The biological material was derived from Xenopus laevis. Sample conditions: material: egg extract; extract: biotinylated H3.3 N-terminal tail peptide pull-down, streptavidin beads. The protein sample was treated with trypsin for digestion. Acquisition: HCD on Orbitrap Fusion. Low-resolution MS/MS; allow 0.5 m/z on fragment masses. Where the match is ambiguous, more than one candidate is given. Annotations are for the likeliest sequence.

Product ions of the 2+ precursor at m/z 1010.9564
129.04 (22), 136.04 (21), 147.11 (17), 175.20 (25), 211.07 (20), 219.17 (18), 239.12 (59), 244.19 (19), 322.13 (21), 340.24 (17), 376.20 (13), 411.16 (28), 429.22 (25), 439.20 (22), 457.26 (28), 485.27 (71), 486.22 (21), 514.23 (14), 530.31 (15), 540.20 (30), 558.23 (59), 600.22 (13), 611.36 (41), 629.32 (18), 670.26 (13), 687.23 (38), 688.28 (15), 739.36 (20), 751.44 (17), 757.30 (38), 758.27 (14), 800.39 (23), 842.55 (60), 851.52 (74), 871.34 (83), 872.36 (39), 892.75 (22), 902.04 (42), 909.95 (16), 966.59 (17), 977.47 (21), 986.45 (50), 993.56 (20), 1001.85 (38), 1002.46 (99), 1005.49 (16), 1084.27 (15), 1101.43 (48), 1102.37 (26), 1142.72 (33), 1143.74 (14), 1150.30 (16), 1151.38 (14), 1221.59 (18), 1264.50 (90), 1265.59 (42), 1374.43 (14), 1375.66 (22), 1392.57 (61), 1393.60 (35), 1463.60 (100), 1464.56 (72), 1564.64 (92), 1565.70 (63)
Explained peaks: 136.04 = imm(Y); 175.20 = y1+; 219.17 = b2+; 322.13 = y2+; 429.22 = a4+; 439.20 = b4-H2O+; 457.26 = b4+; 485.27 = y3+; 486.22 = y3+ isotope; 530.31 = a5+; 540.20 = b5-H2O+; 558.23 = b5+; 600.22 = y4+; 611.36 = b11++ or b6-H2O+; 629.32 = b6+; 670.26 = y5-NH3+; 687.23 = y5+; 688.28 = y5+ isotope; 739.36 = b7-H2O+; 757.30 = b7+; 758.27 = b7+ isotope; 800.39 = y6+; 851.52 = y14++; 871.34 = y7+; 872.36 = y7+ isotope; 902.04 = y15++; 966.59 = y16-H2O++; 986.45 = y8+; 1001.85 = precursor-H2O++; 1101.43 = y9+; 1102.37 = y9+ isotope; 1150.30 = b10+; 1151.38 = b10+ isotope; 1221.59 = b11+; 1264.50 = y10+; 1265.59 = y10+ isotope; 1392.57 = y11+; 1393.60 = y11+ isotope; 1463.60 = y12+; 1464.56 = y12+ isotope; 1564.64 = y13+; 1565.70 = y13+ isotope
Best hit: AFTHTAQYDDAISDYFR [99%]
Modifications: none
Formula: C91H125N23O30
Calculated monoisotopic mass: 2019.8963 Da
Matched intensity: 74%
Bonds covered: 15 of 16
Neutral mass: 2019.898 Da
Order not fixed by the main ion series: A1-F2